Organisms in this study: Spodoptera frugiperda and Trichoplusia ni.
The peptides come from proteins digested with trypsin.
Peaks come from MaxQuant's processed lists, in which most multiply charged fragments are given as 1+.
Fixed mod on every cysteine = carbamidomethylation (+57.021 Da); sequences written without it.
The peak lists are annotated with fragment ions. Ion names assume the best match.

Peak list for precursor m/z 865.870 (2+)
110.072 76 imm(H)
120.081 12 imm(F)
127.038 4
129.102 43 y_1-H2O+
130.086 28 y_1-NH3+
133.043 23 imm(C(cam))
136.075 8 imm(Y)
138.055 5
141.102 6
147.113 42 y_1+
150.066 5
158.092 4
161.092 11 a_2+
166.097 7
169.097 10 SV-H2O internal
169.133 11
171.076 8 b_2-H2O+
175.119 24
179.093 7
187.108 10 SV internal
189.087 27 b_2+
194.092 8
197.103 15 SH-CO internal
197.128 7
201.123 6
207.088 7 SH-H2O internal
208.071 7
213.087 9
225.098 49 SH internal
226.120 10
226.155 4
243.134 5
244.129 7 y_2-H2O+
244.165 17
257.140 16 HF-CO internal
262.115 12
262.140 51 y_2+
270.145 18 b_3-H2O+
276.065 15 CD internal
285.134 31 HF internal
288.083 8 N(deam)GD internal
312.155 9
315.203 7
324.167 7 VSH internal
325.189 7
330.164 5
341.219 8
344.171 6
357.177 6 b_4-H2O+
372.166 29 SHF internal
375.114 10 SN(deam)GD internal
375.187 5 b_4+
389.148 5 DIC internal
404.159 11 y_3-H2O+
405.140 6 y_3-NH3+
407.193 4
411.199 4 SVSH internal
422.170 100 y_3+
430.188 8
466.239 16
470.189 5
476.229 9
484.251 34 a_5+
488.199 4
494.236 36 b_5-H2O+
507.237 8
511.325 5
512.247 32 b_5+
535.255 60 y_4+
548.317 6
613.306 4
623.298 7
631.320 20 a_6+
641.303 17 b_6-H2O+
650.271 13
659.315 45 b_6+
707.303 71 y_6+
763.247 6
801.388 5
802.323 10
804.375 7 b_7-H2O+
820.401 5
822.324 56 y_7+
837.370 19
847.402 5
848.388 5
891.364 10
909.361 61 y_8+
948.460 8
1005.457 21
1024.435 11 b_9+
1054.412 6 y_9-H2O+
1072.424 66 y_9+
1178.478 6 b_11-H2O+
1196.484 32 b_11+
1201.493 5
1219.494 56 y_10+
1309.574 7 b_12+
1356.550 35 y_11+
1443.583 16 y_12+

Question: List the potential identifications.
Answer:
1. TSVSHFYSN(deam)GDICDK	99%

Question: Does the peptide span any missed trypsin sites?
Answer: Missed sites: 0.

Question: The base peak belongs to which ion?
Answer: At m/z 422.170: y_3+, corresponding to the last 3 residues (CDK), charge 1+.